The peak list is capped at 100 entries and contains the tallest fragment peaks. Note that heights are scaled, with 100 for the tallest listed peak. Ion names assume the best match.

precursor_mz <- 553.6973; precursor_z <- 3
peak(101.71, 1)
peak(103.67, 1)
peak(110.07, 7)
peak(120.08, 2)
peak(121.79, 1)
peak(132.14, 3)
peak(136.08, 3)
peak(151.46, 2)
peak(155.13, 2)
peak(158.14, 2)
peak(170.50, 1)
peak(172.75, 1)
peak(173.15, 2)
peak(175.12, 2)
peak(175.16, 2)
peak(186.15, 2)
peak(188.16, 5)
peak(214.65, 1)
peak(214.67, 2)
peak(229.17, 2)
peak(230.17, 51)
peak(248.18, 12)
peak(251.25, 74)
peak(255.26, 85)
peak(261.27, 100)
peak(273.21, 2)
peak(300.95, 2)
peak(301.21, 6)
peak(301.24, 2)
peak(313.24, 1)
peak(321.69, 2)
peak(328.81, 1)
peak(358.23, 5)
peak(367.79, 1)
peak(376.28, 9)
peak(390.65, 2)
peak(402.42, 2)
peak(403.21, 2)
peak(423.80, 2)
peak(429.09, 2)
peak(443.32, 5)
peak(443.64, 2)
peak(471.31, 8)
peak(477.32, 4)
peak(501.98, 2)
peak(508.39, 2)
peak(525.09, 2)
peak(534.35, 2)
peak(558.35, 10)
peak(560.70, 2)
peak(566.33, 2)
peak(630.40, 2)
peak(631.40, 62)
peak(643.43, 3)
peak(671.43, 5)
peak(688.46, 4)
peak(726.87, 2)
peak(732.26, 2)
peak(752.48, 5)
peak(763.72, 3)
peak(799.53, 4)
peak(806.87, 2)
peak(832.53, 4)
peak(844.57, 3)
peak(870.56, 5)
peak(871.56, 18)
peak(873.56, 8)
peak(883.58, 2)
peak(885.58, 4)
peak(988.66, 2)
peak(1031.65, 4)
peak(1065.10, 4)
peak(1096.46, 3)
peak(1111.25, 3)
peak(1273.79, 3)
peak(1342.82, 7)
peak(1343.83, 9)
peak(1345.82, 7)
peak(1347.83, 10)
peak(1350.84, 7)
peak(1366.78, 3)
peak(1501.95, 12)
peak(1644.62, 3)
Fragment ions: 631.40 = y4 | 230.17 = cleaved tag | 558.35 = b4 | 376.28 = y1 | 471.31 = b3 | 301.21 = b1 | 671.43 = b5 | 443.32 = a3 | 358.23 = b2 | 477.32 = y2 | 643.43 = a5 | 988.66 = y5 | 534.35 = y3 | 273.21 = a1
Putative peptide: (tmt)-AGISIK(tmt)PGTK(tmt) (confident, 99%)
Mods: a TMT 6/10/11-plex tag on the N-terminus, a TMT 6/10/11-plex tag on K6 and a TMT 6/10/11-plex tag on K10 | Theoretical neutral mass: 1658.0699 Da | Mass error: +0.1 ppm | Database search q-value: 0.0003 | Stretches of unproven order: none

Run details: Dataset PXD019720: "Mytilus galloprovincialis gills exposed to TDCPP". Sampled organism(s): Mytilus galloprovincialis. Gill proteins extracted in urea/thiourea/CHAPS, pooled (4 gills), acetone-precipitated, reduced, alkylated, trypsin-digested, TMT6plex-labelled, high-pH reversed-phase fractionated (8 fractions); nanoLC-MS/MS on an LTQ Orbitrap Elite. The proteins underwent trypsin digestion. Analysis was carried out on LTQ Orbitrap Elite.